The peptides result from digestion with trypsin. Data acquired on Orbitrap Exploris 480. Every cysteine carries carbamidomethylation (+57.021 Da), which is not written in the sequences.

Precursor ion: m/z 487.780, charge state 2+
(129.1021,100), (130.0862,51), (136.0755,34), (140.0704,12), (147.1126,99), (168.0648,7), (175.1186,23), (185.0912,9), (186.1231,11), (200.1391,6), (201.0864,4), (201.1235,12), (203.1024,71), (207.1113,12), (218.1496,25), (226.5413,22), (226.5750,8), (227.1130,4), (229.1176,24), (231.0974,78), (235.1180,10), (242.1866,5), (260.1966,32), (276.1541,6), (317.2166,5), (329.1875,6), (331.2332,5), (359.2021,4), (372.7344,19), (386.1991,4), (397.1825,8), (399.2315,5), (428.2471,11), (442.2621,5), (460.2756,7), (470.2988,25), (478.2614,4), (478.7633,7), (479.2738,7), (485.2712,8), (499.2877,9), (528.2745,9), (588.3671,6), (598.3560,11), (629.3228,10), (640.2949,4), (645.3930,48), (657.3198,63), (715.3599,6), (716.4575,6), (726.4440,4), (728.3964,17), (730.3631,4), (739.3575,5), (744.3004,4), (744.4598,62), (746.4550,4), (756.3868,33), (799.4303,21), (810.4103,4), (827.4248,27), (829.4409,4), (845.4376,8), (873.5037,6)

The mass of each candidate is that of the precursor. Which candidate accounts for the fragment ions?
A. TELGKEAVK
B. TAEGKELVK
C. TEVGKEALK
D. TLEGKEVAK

(C)
b and y ions with a match: 6 for A, 2 for B, 11 for C and 4 for D.

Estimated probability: 99%
Matched peaks:
* 129.1021 = y1-H2O
* 147.1126 = y1
* 231.0974 = b2
* 203.1024 = a2
* 744.4598 = y7
* 130.0862 = y1-NH3
* 645.3930 = y6
* 260.1966 = y2
* 229.1176 = internal-EV
* 372.7344 = y7 2+
* 201.1235 = internal-EV-CO
* 428.2471 = y8-H2O 2+
* 186.1231 = internal-GK
* 460.2756 = y4
* 715.3599 = b7
* 873.5037 = y8
* 588.3671 = y5
* 242.1866 = y2-H2O
* 331.2332 = y3
* 442.2621 = y4-H2O
* 201.0864 = internal-EA
* 726.4440 = y7-H2O
Likely also present: RLEEEVAK (2+), giving y2 218.1496, y3 317.2166, b3 399.2315, b4 528.2745, b5 657.3198, b6 756.3868, b7 827.4248